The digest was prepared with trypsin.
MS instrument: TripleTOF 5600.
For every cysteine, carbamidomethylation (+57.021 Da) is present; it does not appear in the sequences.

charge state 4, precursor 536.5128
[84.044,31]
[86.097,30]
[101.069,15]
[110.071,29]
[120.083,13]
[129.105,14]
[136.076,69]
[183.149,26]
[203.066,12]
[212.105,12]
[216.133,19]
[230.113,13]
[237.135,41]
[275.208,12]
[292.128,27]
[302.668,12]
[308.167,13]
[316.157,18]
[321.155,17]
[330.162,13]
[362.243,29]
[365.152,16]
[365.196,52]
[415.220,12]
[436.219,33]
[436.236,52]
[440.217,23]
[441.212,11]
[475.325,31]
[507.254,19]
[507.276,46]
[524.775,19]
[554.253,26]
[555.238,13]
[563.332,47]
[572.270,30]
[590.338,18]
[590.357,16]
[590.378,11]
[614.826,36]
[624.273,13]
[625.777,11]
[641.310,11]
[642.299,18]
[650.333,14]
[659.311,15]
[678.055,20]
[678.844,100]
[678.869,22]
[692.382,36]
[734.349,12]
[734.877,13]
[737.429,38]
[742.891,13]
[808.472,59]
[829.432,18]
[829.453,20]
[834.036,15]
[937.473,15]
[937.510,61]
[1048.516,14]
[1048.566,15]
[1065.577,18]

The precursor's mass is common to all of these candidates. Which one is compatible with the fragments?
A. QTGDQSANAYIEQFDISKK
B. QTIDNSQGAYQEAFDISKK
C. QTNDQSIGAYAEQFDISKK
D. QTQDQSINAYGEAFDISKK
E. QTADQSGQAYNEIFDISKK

Candidate B. Number of matched b and y ions: 6 for A, 14 for B, 10 for C, 9 for D and 7 for E.

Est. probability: 0.99
Matched peaks: imm(E-H2O) at 84.044, imm(L/I) at 86.097, a1 at 101.069, imm(F) at 120.083, y1-H2O at 129.105, imm(Y) at 136.076, b2-H2O at 212.105, b2 at 230.113, y2 at 275.208, y3 at 362.243, b4-H2O at 440.217, y4 at 475.325, y9-NH3++ at 524.775, b5-H2O at 554.253, b5-NH3 at 555.238, b5 at 572.270, y5 at 590.357, y10++ at 614.826, y11++ at 650.333, b6 at 659.311, y12++ at 678.844, y13-NH3++ at 734.349, y6 at 737.429, y13++ at 742.891, y7 at 808.472, y8 at 937.510, y9-NH3 at 1048.516, y9 at 1065.577